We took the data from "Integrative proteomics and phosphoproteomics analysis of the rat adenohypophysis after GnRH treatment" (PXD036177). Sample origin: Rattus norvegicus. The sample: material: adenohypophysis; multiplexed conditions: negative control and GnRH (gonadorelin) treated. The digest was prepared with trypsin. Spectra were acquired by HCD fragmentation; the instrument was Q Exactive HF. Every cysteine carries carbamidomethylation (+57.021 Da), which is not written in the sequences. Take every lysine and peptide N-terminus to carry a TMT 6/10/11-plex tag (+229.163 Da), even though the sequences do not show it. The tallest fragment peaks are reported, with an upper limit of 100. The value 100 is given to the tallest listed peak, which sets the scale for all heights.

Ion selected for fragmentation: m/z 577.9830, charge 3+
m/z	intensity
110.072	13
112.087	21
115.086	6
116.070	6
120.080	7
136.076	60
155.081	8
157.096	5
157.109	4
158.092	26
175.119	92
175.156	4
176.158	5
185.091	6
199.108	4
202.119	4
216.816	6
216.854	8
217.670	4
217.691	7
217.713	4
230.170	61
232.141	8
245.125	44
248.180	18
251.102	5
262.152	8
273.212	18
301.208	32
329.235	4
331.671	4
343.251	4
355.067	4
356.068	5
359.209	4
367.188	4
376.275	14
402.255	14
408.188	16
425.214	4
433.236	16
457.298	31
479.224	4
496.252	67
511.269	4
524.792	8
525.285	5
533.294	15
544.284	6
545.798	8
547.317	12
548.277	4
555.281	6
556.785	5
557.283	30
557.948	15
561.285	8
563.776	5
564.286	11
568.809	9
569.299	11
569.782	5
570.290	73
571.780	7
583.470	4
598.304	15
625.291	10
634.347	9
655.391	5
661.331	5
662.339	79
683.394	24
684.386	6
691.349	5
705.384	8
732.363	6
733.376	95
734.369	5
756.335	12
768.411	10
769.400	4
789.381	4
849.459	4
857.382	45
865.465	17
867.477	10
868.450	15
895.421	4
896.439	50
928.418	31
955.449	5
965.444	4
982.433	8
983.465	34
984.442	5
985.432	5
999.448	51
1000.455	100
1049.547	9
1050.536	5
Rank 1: VQPEPSPGISAQHR (very high)
Modified residues: only the fixed ones; Elemental formula: C72[13C]4H123N22[15N]O23; Calculated mass: 1730.9267 Da; Intensity explained: 22%; Stretches of unproven order: P3-E4, P5-S6, G8-I9, A11-H13
Annotation: 175.119 y1 | 511.269 y4 | 598.304 y5 | 768.411 y7 | 865.465 y8 | 433.236 y8 2+ | 1049.547 y10 | 329.235 b1 | 457.298 b2 | 683.394 b4 | 867.477 b6 | 157.109 y1-H2O | 158.092 y1-NH3 | 849.459 b6-H2O | 110.072 immonium H | 112.087 immonium R-NH3 | 230.170 tag ion